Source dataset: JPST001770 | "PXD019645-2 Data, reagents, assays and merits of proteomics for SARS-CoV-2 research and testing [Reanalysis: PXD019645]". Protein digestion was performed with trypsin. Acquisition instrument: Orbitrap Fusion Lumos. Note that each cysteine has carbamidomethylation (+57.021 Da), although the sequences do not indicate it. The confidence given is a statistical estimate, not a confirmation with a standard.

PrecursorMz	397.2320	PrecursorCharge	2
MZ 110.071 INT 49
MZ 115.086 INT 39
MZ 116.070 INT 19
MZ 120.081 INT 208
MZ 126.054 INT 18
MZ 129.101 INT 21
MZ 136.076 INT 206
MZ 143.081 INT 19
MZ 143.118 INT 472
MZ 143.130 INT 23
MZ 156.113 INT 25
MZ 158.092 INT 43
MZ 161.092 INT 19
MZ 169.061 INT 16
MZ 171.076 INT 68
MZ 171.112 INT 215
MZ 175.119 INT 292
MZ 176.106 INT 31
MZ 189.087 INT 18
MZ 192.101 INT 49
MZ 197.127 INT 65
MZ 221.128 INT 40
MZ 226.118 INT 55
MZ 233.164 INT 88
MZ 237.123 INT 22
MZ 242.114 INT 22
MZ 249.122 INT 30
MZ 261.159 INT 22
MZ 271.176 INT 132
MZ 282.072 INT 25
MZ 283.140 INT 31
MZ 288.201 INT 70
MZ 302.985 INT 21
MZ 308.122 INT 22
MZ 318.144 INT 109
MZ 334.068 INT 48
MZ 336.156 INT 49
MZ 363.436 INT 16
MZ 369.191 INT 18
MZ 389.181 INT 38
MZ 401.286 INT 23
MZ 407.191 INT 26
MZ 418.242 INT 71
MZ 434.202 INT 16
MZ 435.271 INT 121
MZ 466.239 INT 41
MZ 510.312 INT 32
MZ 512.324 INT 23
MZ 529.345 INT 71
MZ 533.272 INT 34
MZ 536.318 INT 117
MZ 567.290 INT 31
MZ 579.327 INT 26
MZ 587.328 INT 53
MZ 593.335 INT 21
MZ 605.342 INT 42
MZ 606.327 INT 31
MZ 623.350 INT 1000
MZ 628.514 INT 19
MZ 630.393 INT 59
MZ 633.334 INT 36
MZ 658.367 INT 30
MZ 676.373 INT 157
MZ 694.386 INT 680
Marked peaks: 175.119 (y1+), 288.201 (y2+), 435.271 (y3+), 536.318 (y4+), 623.350 (y5+), 694.386 (y6+), 171.112 (b2+), 158.092 (y1-NH3+), 271.176 (y2-NH3+), 418.242 (y3-NH3+), 605.342 (y5-H2O+), 606.327 (y5-NH3+), 676.373 (y6-H2O+), 143.118 (a2+), 161.092 (internal-ST-CO), 171.076 (internal-ST-H2O), 189.087 (internal-ST), 221.128 (internal-TF-CO), 233.164 (internal-FI-CO), 249.122 (internal-TF), 261.159 (internal-FI), 318.144 (internal-STF-H2O), 336.156 (internal-STF), 407.191 (internal-ASTF), 120.081 (imm(F))
First choice: VASTFIR
Reliability: very strong
Mods: none
Precursor mass error: +0.1 ppm
Share of listed intensity explained: 74%
Cleavages seen: 6 of 6
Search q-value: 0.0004
Measured neutral mass: 792.449 Da
Order not shown by the fragments: none